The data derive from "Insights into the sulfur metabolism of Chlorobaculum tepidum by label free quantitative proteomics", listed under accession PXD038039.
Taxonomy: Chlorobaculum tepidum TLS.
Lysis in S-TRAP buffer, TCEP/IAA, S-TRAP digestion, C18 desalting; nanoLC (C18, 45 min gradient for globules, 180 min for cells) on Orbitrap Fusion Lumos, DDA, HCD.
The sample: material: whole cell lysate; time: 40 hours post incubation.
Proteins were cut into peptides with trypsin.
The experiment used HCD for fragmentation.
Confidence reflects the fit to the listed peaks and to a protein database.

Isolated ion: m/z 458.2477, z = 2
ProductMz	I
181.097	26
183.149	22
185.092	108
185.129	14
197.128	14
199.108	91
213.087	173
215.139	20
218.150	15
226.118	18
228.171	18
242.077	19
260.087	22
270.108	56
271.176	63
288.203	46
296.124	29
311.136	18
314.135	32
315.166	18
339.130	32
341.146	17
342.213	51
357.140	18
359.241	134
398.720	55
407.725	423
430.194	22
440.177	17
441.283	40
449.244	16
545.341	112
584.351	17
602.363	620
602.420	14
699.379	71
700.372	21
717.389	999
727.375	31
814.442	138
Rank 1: TPDGSVALR
Reliability: 99%
Lower-ranked matches: none
Modifications: none
Formula: C38H66N12O14
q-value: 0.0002
Species: Chlorobaculum tepidum
Order taken from the database: S5-V6, L8-R9
What each peak is: b2-H2O = 181.097 | internal PD-CO = 185.092 | internal AL = 185.129 | b2 = 199.108 | internal PD = 213.087 | internal DGS-H2O = 242.077 | internal DGS = 260.087 | internal PDG = 270.108 | y2-NH3 = 271.176 | y2 = 288.203 | b3-H2O = 296.124 | b3 = 314.135 | internal GSVA = 315.166 | y3-NH3 = 342.213 | internal PDGS = 357.140 | y3 = 359.241 | y8-H2O^2 = 398.720 | y8^2 = 407.725 | b5-H2O = 440.177 | y4-NH3 = 441.283 | precursor-H2O^2 = 449.244 | y5 = 545.341 | y6-H2O = 584.351 | y6 = 602.363 | y7-H2O = 699.379 | y7 = 717.389 | y8 = 814.442